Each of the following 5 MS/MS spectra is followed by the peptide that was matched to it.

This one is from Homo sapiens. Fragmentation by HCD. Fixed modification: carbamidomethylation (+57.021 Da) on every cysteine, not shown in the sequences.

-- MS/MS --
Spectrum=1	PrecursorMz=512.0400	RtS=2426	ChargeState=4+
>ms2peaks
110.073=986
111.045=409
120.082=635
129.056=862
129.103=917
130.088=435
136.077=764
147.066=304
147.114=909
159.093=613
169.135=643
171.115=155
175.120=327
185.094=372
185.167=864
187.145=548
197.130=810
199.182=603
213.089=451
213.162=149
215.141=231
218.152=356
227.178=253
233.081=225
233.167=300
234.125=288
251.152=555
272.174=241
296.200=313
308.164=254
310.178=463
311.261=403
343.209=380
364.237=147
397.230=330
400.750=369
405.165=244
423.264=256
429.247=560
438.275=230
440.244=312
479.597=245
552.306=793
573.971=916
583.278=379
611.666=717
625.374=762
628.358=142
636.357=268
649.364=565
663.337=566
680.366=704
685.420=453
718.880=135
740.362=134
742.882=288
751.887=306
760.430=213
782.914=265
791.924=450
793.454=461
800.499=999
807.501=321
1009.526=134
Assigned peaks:
ion	m/z
y8+	800.499
Imm-H	110.073
y1-H2O+	129.103
y15+++	573.971
y1+	147.114
a2+	185.167
y16+++	611.666
b11-NH3++	663.337
y17+++	649.364
y14++	791.924
y1-NH3+	130.088
y8++	400.750
y2+	218.152
y14-H2O++	782.914
b2+	213.162
LLH internal	364.237
Candidate: VLLHEM[+15.9949]QIQHPTASLIAK
Certainty: very likely
Modified residues: oxidation on M6; Bond coverage: 7 of 17; Protein match: T-complex protein 1 subunit zeta (CCT6A, P40227); Protein's organism: Homo sapiens; Order not shown by the fragments: E5-H10, P11-I16

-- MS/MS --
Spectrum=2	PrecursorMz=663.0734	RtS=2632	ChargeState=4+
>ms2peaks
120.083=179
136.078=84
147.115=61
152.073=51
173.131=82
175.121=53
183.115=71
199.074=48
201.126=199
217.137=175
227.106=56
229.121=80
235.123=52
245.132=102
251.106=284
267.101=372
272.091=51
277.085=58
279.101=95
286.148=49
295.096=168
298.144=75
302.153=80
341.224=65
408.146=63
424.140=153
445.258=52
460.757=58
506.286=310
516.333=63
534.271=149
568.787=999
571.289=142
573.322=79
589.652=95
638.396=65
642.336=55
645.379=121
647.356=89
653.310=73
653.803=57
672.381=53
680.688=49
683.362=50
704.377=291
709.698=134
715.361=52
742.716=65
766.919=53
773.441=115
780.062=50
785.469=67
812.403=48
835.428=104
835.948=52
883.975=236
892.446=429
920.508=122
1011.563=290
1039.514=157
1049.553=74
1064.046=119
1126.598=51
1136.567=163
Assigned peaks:
ion	m/z
y11++	568.787
y9+	892.446
y7+	704.377
Imm-F	120.083
y11+	1136.567
y10+	1039.514
y5+	534.271
y8+	835.428
y6+	647.356
PFG internal	302.153
b3+	341.224
y1+	175.121
Candidate: LNLSSPNPMENKGMPFGMGLGNTSR
Certainty: very likely
Modified residues: none; Bond coverage: 9 of 24; Protein match: Trinucleotide repeat-containing gene 6B protein (TNRC6B, Q9UPQ9); Protein's organism: Homo sapiens; Order not shown by the fragments: L1-L3, S4-M14, G21-S24

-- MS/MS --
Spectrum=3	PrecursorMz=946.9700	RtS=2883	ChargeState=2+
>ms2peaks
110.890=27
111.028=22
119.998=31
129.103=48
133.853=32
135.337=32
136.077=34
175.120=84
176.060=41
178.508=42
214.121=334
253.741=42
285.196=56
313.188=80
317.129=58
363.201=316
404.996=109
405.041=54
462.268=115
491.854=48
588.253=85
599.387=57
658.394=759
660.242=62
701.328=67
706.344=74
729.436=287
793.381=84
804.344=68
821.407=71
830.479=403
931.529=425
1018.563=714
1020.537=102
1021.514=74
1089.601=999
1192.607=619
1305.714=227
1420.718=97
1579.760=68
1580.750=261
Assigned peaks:
ion	m/z
y11+	1089.601
y6+	658.394
y10+	1018.563
y9+	931.529
y8+	830.479
y3+	363.201
y7+	729.436
y4+	462.268
y1+	175.120
b7+	804.344
VCG internal	317.129
Candidate: VVCGDLCASTTAPVVSTR
Certainty: near certain
Modified residues: only the fixed ones; Bond coverage: 9 of 17; Protein match: Keratin, type II cuticular Hb6 (KRT86, O43790); Protein's organism: Homo sapiens; Order not shown by the fragments: V1-C7, P13-V14, S16-T17

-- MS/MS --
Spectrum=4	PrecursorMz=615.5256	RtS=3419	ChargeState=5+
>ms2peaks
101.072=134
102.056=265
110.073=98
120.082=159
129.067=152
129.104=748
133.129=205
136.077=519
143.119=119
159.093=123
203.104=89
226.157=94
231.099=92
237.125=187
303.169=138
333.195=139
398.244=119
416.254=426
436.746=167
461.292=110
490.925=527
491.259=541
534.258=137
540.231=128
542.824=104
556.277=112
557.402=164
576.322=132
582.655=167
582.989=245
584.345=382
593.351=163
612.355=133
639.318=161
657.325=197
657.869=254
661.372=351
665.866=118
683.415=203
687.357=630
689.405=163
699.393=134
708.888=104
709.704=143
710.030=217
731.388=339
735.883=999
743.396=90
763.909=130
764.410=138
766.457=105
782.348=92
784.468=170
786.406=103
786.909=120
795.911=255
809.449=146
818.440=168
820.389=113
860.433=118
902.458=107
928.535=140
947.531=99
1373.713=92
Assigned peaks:
ion	m/z
y12++	735.883
y1-H2O+	129.104
y11++	687.357
y12+++ 13C	491.259
y12+++	490.925
Imm-Y	136.077
b4+	416.254
b6+	584.345
Imm-E	102.056
b7+	683.415
PKNEST internal	657.325
b8+	784.468
y5+	689.405
y18+++	709.704
y2+	333.195
b3+	303.169
y4+	576.322
Imm-W	159.093
y13++ 13C	786.909
b4-H2O+	398.244
PKNES internal	556.277
y3+	461.292
b8-H2O+	766.457
y13++	786.406
b9+	947.531
PK internal	226.157
y11+	1373.713
b14-NH3++	743.396
Candidate: SSKIPAVTYPKNESTPPSEELELDKWK
Certainty: near certain
Modified residues: none; Bond coverage: 13 of 26; Protein match: tRNA methyltransferase 10 homolog C (TRMT10C, Q7L0Y3); Protein's organism: Homo sapiens; Order not shown by the fragments: S1-K3, P5-A6, P10-S14, P17-E22, W26-K27

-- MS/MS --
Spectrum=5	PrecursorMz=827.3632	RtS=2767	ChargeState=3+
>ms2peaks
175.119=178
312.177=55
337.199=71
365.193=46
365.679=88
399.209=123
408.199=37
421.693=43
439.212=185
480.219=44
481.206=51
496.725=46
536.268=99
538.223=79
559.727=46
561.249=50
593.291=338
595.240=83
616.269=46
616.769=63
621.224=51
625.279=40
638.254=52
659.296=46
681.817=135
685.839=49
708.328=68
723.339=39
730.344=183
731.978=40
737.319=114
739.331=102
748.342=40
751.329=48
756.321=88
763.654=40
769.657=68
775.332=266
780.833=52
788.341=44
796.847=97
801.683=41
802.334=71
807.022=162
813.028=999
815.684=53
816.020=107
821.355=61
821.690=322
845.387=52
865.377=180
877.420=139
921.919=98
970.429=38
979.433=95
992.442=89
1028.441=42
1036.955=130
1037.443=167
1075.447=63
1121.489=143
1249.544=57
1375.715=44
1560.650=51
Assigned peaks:
ion	m/z
y5+	593.291
precursor-NH3+++	821.690
y20+++	775.332
y7++	439.212
y6+	730.344
y14++	865.377
y1+	175.119
y9+	1121.489
y7+	877.420
y11++	681.817
y17++	1036.955
y3+	399.209
y18+++	737.319
y12++	739.331
y4+	536.268
y15++	921.919
y13++	796.847
y16++	979.433
y8+	992.442
y6++	365.679
y19+++	756.321
b14++	802.334
y10-NH3++	616.769
precursor-H2O+++	821.355
y10+	1249.544
y2+	312.177
b6+	638.254
HDDL internal	481.206
y9++	561.249
b7+	751.329
b10++	559.727
y8++	496.725
b11++	616.269
y13-NH3++	788.341
y17-NH3++	1028.441
y10++	625.279
a7+	723.339
y16-H2O++	970.429
b4+	408.199
Candidate: [+43.0058]-LGGHDDLHDDLQEDFHGHSHR
Certainty: near certain
Modified residues: carbamylation on the N-terminus; Bond coverage: 20 of 20; Protein match: Zinc transporter SLC39A7 (SLC39A7, Q92504); Protein's organism: Homo sapiens; Order not shown by the fragments: none